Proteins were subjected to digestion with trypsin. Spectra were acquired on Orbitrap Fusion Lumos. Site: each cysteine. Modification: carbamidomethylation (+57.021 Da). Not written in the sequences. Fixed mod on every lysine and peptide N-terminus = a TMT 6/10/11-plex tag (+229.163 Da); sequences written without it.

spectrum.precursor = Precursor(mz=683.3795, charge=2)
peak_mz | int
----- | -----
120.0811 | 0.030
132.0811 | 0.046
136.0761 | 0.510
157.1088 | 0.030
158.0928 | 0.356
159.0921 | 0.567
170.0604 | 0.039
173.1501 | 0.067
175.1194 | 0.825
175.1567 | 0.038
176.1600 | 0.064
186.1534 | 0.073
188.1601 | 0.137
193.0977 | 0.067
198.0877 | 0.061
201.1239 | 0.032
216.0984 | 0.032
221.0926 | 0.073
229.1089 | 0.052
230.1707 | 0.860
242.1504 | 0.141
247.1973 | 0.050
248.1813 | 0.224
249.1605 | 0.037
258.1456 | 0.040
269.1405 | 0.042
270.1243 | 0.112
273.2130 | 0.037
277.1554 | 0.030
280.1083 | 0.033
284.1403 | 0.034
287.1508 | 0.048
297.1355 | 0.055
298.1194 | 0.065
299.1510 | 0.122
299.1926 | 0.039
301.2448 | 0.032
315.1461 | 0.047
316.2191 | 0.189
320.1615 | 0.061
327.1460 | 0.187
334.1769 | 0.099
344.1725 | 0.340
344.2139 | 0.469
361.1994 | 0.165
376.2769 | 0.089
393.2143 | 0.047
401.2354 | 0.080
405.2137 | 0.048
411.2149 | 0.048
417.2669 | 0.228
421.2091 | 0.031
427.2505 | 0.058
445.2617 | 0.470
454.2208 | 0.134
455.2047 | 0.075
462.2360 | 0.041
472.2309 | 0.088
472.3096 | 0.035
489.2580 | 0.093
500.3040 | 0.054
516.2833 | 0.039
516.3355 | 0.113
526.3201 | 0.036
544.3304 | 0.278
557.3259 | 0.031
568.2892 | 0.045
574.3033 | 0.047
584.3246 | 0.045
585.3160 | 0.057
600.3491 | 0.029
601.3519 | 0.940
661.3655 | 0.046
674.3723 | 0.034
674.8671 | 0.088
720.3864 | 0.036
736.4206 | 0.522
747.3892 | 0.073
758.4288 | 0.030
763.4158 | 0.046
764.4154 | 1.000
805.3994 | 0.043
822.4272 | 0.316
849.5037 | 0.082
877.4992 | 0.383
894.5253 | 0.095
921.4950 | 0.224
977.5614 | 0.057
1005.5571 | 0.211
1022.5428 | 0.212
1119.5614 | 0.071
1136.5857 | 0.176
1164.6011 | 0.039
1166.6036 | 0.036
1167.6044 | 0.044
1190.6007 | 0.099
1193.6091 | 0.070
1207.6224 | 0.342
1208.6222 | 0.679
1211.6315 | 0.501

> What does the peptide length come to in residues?
9 residues.

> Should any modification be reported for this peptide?
No reportable modification.

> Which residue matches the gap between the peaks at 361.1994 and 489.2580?
A gap of 128.0586 fits glutamine (Q), residue mass 128.0586.

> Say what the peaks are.
764.4154	b5
601.3519	b4
230.1707	intact tag
175.1194	y1
159.0921	immonium W
736.4206	a5
136.0761	immonium Y
445.2617	b2
344.2139	b1
877.4992	b6
158.0928	y1-17
344.1725	y2-17
822.4272	y6
544.3304	b3
417.2669	a2
921.4950	y7
1022.5428	y8
1005.5571	b7
316.2191	a1
361.1994	y2
242.1504	int(LQ)
516.3355	a3
334.1769	int(GYL)
489.2580	y3
674.8671	p-17^2
472.2309	y3-17
849.5037	a6
221.0926	int(GY)
747.3892	b5-17
193.0977	int(GY-28)
320.1615	int(VGY)
427.2505	b2-18
585.3160	y4-17
977.5614	a7
287.1508	int(QW-28)
405.2137	int(YLQ)
315.1461	int(QW)
584.3246	b4-17
805.3994	y6-17
462.2360	int(GYLQ)
258.1456	int(TVG)
249.1605	int(YL-28)
526.3201	b3-18
674.3723	p-18^2
201.1239	int(TV)
421.2091	int(TVGY)
277.1554	int(YL)
157.1088	y1-18

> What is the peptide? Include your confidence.
1. NTVGYLQWR (very high)

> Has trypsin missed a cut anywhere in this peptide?
Zero.

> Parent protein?
DnaJ homolog subfamily C member 11 (Dnajc11, Q5U458), residues 265 to 273.